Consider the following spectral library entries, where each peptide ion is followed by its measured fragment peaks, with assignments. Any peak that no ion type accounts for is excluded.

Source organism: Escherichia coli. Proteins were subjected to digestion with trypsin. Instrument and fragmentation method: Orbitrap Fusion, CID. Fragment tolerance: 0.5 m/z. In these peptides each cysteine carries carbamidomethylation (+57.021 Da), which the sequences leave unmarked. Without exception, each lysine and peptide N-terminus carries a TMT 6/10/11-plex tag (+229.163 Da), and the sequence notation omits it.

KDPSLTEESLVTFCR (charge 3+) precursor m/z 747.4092
351.8: 999 b2++ | 482.0: 82 y3 | 583.2: 147 y4 | 606.4: 57 b7-H2O++ | 615.2: 224 b7++ | 680.0: 328 b8++ | 682.2: 57 y5 | 684.3: 54 b2-H2O
702.3: 120 b2 | 714.4: 217 b9-H2O++ | 721.3: 42 y12++ | 723.8: 150 b9++ | 779.8: 130 b10++ | 829.4: 87 b11++ | 880.1: 130 b12++ | 882.3: 120 y7
883.3: 87 y7 iso1 | 994.4: 49 y8-NH3 | 1011.3: 94 y8 | 1012.4: 54 y8 iso1 | 1033.9: 44 b14++ | 1140.5: 45 y9 | 1241.5: 63 y10 | 1538.7: 528 y13
Conf.: confident, 99%